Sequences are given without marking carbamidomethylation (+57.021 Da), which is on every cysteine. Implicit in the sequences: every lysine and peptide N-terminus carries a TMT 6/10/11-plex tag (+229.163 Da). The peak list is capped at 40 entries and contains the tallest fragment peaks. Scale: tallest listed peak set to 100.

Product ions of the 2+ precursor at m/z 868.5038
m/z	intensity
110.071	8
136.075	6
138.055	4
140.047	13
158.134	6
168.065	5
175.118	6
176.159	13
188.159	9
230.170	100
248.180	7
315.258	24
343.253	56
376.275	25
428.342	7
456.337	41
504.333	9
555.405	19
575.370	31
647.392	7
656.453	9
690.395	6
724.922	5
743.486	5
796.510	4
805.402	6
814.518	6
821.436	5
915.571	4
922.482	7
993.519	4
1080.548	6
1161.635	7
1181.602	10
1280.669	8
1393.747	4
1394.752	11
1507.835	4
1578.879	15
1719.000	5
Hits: {"LIVTSATMDAQK": 0.99}
PTMs: only the fixed ones
Theoretical neutral mass: 1734.9956 Da
Precursor error: -1.4 ppm
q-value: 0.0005
Measured neutral mass: 1734.993 Da
Stretches of unproven order: none
Explained peaks: tag ion = 230.170, a1 = 315.258, b1 = 343.253, y1 = 376.275, a2 = 428.342, b2 = 456.337, y2 = 504.333, b3 = 555.405, y3 = 575.370, b4 = 656.453, y4 = 690.395, b5 = 743.486, b6-H2O = 796.510, b6 = 814.518, y5 = 821.436, b7 = 915.571, y6 = 922.482, y7 = 993.519, y8 = 1080.548, b9 = 1161.635, y9 = 1181.602, y10 = 1280.669, y11 = 1393.747

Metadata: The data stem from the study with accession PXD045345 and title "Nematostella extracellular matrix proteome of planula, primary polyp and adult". Sample origin: Nematostella vectensis. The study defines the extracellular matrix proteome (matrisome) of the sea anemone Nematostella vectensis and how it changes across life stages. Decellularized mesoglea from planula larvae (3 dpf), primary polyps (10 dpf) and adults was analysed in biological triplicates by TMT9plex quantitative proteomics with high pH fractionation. Recorded for this sample: material: decellularized mesoglea (extracellular matrix). Protease used: trypsin. Mass spectrometer used: Q Exactive.